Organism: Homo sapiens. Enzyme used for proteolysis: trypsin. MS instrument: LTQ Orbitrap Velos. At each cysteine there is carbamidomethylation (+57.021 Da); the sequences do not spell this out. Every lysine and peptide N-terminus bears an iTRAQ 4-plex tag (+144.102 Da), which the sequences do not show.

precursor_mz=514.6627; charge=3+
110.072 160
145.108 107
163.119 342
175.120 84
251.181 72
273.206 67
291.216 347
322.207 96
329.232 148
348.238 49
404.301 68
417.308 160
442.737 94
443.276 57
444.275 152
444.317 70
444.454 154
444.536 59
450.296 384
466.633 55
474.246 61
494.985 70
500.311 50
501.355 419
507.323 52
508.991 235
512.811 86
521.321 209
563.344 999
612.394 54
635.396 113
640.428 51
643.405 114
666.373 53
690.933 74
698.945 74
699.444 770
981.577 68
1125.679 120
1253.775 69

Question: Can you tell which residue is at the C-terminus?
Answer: Lysine (K)

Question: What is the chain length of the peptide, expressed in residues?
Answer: Residue count: 9.

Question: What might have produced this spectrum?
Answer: KPELERPIK (99%)

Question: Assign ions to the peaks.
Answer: 145.108 intact tag, 251.181 y3^2, 273.206 y1-H2O, 291.216 y1, 322.207 b3^2, 329.232 y4^2, 404.301 y2, 417.308 b1, 450.296 y6^2, 501.355 y3, 508.991 prec-NH3^3, 512.811 b6-NH3^2, 521.321 b6^2, 563.344 y8^2, 640.428 y4-NH3, 643.405 b3, 1125.679 y8

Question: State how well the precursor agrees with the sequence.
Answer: The calculated m/z comes out at 514.6628, for an error of -0.2 ppm.

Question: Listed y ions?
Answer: y1, y2, y3, y4, y6 and y8.